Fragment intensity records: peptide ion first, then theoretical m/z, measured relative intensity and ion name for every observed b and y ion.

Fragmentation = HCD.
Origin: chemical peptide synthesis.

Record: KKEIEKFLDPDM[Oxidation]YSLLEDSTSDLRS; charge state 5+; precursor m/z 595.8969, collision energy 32
1) 1131.641|6.0 [b9]
2) 1122.527|5.0 [y10]
3) 1009.443|8.0 [y9]
4) 984.013|10.0 [b16++]
5) 927.471|25.0 [b15++]
6) 880.401|13.0 [y8]
7) 870.929|24.0 [b14++]
8) 827.413|14.0 [b13++]
9) 765.374|14.0 [y7]
10) 756.461|4.0 [b6]
11) 745.882|55.0 [b12++]
12) 678.342|29.0 [y6]
13) 672.364|58.0 [b11++]
14) 628.366|6.0 [b5]
15) 580.955|17.0 [b14+++]
16) 577.294|100.0 [y5]
17) 566.324|48.0 [b9++]
18) 561.767|3.0 [y10++]
19) 508.811|11.0 [b8++]
20) 499.324|3.0 [b4]
21) 497.590|8.0 [b12+++]
22) 490.262|46.0 [y4]
23) 452.269|6.0 [b7++]
24) 448.578|13.0 [b11+++]
25) 410.236|4.0 [b10+++]
26) 386.240|2.0 [b3]
27) 378.734|3.0 [b6++]
28) 375.235|90.0 [y3]
29) 339.674|7.0 [y6++]
30) 289.151|9.0 [y5++]
31) 262.151|10.0 [y2]
32) 257.197|4.0 [b2]
33) 129.102|35.0 [b2++]
34) 106.050|12.0 [y1]

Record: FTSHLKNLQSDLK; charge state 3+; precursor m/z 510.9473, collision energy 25
1) 1058.620|1.0 [y9]
2) 828.436|2.0 [b7]
3) 817.441|6.0 [y7]
4) 714.393|3.0 [b6]
5) 703.398|4.0 [y6]
6) 692.383|34.0 [y12++]
7) 641.859|64.0 [y11++]
8) 636.323|100.0 [b11++]
9) 598.343|11.0 [y10++]
10) 590.314|9.0 [y5]
11) 586.298|8.0 [b5]
12) 535.293|5.0 [b9++]
13) 473.214|2.0 [b4]
14) 471.264|4.0 [b8++]
15) 462.256|16.0 [y4]
16) 414.722|4.0 [b7++]
17) 357.700|1.0 [b6++]
18) 260.197|73.0 [y2]
19) 249.123|10.0 [b2]
20) 147.113|11.0 [y1]

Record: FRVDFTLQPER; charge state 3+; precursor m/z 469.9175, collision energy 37
1) 879.472|6.0 [b7]
2) 766.388|24.0 [b6]
3) 743.405|1.0 [y6]
4) 665.341|23.0 [b5]
5) 642.357|14.0 [y5]
6) 529.273|28.0 [y4]
7) 518.272|64.0 [b4]
8) 403.245|3.0 [b3]
9) 401.214|100.0 [y3]
10) 383.698|3.0 [b6++]
11) 304.162|11.0 [y2]
12) 259.640|2.0 [b4++]
13) 201.111|10.0 [y3++]
14) 175.119|49.0 [y1]

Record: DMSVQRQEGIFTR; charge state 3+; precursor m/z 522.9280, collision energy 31
1) 850.442|2.0 [y7]
2) 722.383|3.0 [y6]
3) 660.855|100.0 [y11++]
4) 617.339|21.0 [y10++]
5) 593.341|8.0 [y5]
6) 567.804|22.0 [y9++]
7) 536.319|2.0 [y4]
8) 503.775|5.0 [y8++]
9) 423.235|6.0 [y3]
10) 334.107|3.0 [b3]
11) 247.075|7.0 [b2]
12) 175.119|2.0 [y1]

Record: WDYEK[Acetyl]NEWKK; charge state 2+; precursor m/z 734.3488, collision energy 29
1) 1321.585|4.0 [b9]
2) 1281.611|51.0 [y9]
3) 1193.490|4.0 [b8]
4) 1166.584|71.0 [y8]
5) 1007.411|11.0 [b7]
6) 1003.521|43.0 [y7]
7) 878.368|3.0 [b6]
8) 874.478|48.0 [y6]
9) 764.325|4.0 [b5]
10) 704.373|31.0 [y5]
11) 661.296|1.0 [b9++]
12) 641.309|43.0 [y9++]
13) 594.219|9.0 [b4]
14) 590.330|10.0 [y4]
15) 583.796|100.0 [y8++]
16) 502.264|7.0 [y7++]
17) 465.177|9.0 [b3]
18) 461.287|21.0 [y3]
19) 437.743|3.0 [y6++]
20) 302.114|56.0 [b2]
21) 275.208|21.0 [y2]
22) 147.113|26.0 [y1]

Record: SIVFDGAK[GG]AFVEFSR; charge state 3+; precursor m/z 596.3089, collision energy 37
1) 1487.728|2.0 [y12]
2) 1340.659|13.0 [y11]
3) 1225.632|12.0 [y10]
4) 1168.611|8.0 [y9]
5) 1097.574|25.0 [y8]
6) 855.436|100.0 [y7]
7) 784.399|71.0 [y6]
8) 744.367|2.0 [y12++]
9) 670.833|2.0 [y11++]
10) 637.330|46.0 [y5]
11) 613.320|2.0 [y10++]
12) 584.809|3.0 [y9++]
13) 549.291|7.0 [y8++]
14) 538.262|47.0 [y4]
15) 409.219|28.0 [y3]
16) 300.192|9.0 [b3]
17) 262.151|9.0 [y2]
18) 201.123|60.0 [b2]
19) 175.119|10.0 [y1]

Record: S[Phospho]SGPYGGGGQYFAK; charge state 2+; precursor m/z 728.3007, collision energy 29
1) 1201.564|2.0 [y12]
2) 1144.542|17.0 [y11]
3) 1047.489|15.0 [y10]
4) 884.426|50.0 [y9]
5) 827.405|20.0 [y8]
6) 770.383|9.0 [y7]
7) 713.362|4.0 [y6]
8) 656.340|1.0 [y5]
9) 644.801|1.0 [y13++]
10) 601.285|8.0 [y12++]
11) 572.775|100.0 [y11++]
12) 528.282|5.0 [y4]
13) 524.248|2.0 [y10++]
14) 365.218|8.0 [y3]
15) 312.059|2.0 [b3]
16) 255.038|2.0 [b2]
17) 218.150|9.0 [y2]
18) 147.113|7.0 [y1]

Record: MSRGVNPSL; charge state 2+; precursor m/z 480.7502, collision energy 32
1) 829.398|7.0 [b8]
2) 645.314|100.0 [b6]
3) 531.271|9.0 [b5]
4) 432.202|1.0 [b4]
5) 415.203|3.0 [b8++]
6) 375.181|2.0 [b3]
7) 371.687|9.0 [b7++]
8) 323.160|7.0 [b6++]
9) 316.187|15.0 [y3]
10) 219.134|4.0 [y2]
11) 132.102|6.0 [y1]

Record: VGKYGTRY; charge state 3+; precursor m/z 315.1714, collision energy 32
1) 659.315|100.0 [y5]
2) 496.251|68.0 [y4]
3) 439.230|3.0 [y3]
4) 422.719|6.0 [y7++]
5) 394.208|3.0 [y6++]
6) 338.182|2.0 [y2]
7) 182.081|2.0 [y1]

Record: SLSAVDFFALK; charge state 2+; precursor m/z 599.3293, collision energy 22
1) 997.535|100.0 [y9]
2) 910.503|19.0 [y8]
3) 839.466|30.0 [y7]
4) 740.398|30.0 [y6]
5) 625.371|6.0 [y5]
6) 573.288|1.0 [b6]
7) 555.813|3.0 [y10++]
8) 499.271|15.0 [y9++]
9) 478.302|3.0 [y4]
10) 458.261|5.0 [b5]
11) 420.237|2.0 [y7++]
12) 359.193|7.0 [b4]
13) 331.234|3.0 [y3]
14) 313.189|1.0 [y5++]
15) 288.155|13.0 [b3]
16) 260.197|3.0 [y2]
17) 201.123|54.0 [b2]
18) 147.113|4.0 [y1]

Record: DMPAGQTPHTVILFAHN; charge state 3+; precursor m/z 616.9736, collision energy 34
1) 1249.669|3.4 [y11]
2) 1148.621|19.0 [y10]
3) 1051.568|5.2 [y9]
4) 914.509|13.8 [y8]
5) 813.462|12.1 [y7]
6) 801.923|37.9 [y15++]
7) 753.397|50.0 [y14++]
8) 717.878|34.5 [y13++]
9) 714.393|24.1 [y6]
10) 625.338|6.9 [y11++]
11) 601.309|27.6 [y5]
12) 574.814|27.6 [y10++]
13) 526.288|15.5 [y9++]
14) 488.225|22.4 [y4]
15) 344.127|5.2 [b3]
16) 341.157|37.9 [y3]
17) 270.120|100.0 [y2]
18) 247.075|27.6 [b2]
19) 133.061|37.9 [y1]

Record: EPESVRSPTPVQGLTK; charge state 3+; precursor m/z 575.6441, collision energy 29
1) 1027.578|2.0 [y10]
2) 940.546|3.0 [y9]
3) 843.493|5.0 [y8]
4) 798.441|3.0 [y15++]
5) 749.915|20.0 [y14++]
6) 742.446|100.0 [y7]
7) 698.347|2.0 [b6]
8) 685.394|25.0 [y13++]
9) 645.393|13.0 [y6]
10) 641.878|15.0 [y12++]
11) 592.343|23.0 [y11++]
12) 546.325|20.0 [y5]
13) 418.266|9.0 [y4]
14) 371.727|58.0 [y7++]
15) 248.160|5.0 [y2]
16) 227.103|2.0 [b2]
17) 147.113|12.0 [y1]

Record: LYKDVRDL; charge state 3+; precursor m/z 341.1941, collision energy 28
1) 745.420|21.0 [y6]
2) 617.325|100.0 [y5]
3) 520.277|1.0 [b4]
4) 502.298|44.0 [y4]
5) 454.745|27.0 [y7++]
6) 445.740|3.0 [b7++]
7) 403.230|9.0 [y3]
8) 373.214|28.0 [y6++]
9) 132.102|2.0 [y1]

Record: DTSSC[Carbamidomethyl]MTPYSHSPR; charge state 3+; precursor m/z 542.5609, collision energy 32
1) 1235.530|2.0 [y10]
2) 1075.499|12.0 [y9]
3) 944.458|22.0 [y8]
4) 843.411|100.0 [y7]
5) 746.358|14.0 [y6]
6) 705.300|33.0 [y12++]
7) 661.784|21.0 [y11++]
8) 618.268|25.0 [y10++]
9) 583.295|27.0 [y5]
10) 538.253|13.0 [y9++]
11) 496.263|15.0 [y4]
12) 472.733|30.0 [y8++]
13) 422.209|56.0 [y7++]
14) 391.146|1.0 [b4]
15) 373.683|3.0 [y6++]
16) 359.204|16.0 [y3]
17) 304.114|2.0 [b3]
18) 292.151|4.0 [y5++]
19) 272.172|12.0 [y2]
20) 248.635|4.0 [y4++]
21) 217.082|33.0 [b2]
22) 175.119|6.0 [y1]